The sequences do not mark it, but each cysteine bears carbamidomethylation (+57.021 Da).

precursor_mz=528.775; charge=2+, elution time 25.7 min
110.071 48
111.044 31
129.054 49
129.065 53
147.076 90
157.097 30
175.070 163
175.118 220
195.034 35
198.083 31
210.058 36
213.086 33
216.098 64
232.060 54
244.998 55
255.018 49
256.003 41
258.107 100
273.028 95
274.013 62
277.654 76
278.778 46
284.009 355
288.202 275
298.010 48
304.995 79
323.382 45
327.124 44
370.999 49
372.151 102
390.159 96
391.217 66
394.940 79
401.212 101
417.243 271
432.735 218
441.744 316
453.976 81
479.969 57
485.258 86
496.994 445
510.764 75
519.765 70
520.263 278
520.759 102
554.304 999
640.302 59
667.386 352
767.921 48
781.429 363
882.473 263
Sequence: SSTNIHELR (prob. 0.99)
Mods: none | Molecular formula: C43H73N15O16 | Intensity explained: 66% | Cleavages seen: 8 of 8 | Measured neutral mass: 1055.535 Da | Order not shown by the fragments: none
Marked peaks: 175.118 (y1); 288.202 (y2); 417.243 (y3); 554.304 (y4); 277.654 (y4 2+); 667.386 (y5); 781.429 (y6); 391.217 (y6 2+); 882.473 (y7); 441.744 (y7 2+); 485.258 (y8 2+); 175.070 (b2); 390.159 (b4); 640.302 (b6); 432.735 (y7-H2O 2+); 258.107 (b3-H2O); 372.151 (b4-H2O); 147.076 (a2); 519.765 (p-H2O 2+); 520.263 (p-NH3 2+); 216.098 (int. TN); 110.071 (immonium H)

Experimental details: This one is from Homo sapiens. Ions fragmented via HCD.